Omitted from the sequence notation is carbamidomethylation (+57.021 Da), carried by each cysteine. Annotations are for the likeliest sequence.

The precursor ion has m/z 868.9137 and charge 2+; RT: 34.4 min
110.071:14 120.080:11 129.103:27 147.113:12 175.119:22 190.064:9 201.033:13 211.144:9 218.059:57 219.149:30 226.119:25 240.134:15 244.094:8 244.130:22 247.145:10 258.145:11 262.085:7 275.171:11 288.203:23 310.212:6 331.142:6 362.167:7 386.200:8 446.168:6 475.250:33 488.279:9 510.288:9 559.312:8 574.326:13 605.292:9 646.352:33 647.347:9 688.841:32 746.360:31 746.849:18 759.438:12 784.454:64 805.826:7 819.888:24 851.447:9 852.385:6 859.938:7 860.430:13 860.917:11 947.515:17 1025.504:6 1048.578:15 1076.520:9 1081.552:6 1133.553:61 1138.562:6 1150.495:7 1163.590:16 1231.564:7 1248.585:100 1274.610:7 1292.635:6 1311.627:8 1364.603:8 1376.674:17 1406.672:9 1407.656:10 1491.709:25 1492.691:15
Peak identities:
147.113: y1+ +K
275.171: y2+ +Q
475.250: y4+ +AE
574.326: y5+ +V
784.454: y7+ +PL
947.515: y8+ +Y
1048.578: y9+ +T
1163.590: y10+ +D
1406.672: y12+ +DQ
218.059: b2+ +GC
331.142: b3+ +L
446.168: b4+ +D
129.103: y1-H2O+
258.145: y2-NH3+
386.200: y3-H2O+
1274.610: y11-NH3+
190.064: a2+
310.212: internal PLV
362.167: internal TYP
510.288: internal PLVAE
Best hit: GCLDQDTYPLVAEQK (near certain)
Mods: only the fixed ones
Error: +2.4 ppm
Intensity explained: 32%
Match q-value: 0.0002
Protein's organism: Bos taurus
Observed mass: 1735.813 Da
Order taken from the database: G1-C2, P9-L10, A12-E13

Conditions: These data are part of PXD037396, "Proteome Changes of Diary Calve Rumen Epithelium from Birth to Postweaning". Source species: Bos taurus. The protease used was trypsin. Data were collected with HCD fragmentation on Q Exactive HF.